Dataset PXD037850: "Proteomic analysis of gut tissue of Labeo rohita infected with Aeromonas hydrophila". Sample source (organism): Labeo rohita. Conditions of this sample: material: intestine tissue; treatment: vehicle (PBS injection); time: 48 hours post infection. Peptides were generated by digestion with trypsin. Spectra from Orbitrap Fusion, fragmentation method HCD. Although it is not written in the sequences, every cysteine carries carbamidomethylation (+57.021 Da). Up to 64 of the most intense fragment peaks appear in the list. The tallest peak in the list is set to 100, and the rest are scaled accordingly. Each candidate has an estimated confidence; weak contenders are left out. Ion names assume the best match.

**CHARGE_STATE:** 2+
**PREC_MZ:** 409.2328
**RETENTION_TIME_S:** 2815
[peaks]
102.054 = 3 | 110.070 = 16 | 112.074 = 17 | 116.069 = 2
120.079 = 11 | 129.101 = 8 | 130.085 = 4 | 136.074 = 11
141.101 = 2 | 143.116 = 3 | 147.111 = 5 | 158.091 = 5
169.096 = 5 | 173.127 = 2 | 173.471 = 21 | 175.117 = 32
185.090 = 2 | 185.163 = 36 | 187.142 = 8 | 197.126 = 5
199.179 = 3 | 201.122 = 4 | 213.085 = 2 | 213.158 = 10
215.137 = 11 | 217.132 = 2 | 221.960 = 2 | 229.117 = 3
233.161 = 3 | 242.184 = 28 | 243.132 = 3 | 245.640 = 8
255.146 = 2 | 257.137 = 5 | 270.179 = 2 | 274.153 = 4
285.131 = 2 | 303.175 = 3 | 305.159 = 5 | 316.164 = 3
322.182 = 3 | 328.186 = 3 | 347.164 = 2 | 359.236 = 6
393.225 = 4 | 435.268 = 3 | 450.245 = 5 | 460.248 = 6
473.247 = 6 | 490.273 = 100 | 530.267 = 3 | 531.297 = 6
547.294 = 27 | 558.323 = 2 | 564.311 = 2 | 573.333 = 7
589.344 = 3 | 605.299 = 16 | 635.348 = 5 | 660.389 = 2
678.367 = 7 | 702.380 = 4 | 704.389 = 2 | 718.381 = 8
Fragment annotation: 120.079 [imm F], 141.101 [internal PA-CO], 158.091 [y1-NH3], 169.096 [internal PA], 175.117 [y1], 185.090 [internal DP-CO], 185.163 [a2], 201.122 [internal LD-CO], 213.085 [internal DP], 213.158 [b2], 229.117 [internal LD], 245.640 [y4++], 305.159 [y2-NH3], 316.164 [internal PAF], 322.182 [y2], 328.186 [b3], 393.225 [y3], 473.247 [y4-NH3], 490.273 [y4], 605.299 [y5], 718.381 [y6]
Peptide call: VLDPAFR (very strong, 99%)
Molecular formula: C38H60N10O10
Precursor mass error: +2.0 ppm
Share of listed intensity explained: 50%
Bonds covered: 6 of 6
Protein: Laminin subunit beta-2 (ROHU_019868, A0A498N3Q6)
Location: 426-432
Species: Labeo rohita
Observed mass: 816.451 Da
Order not shown by the fragments: none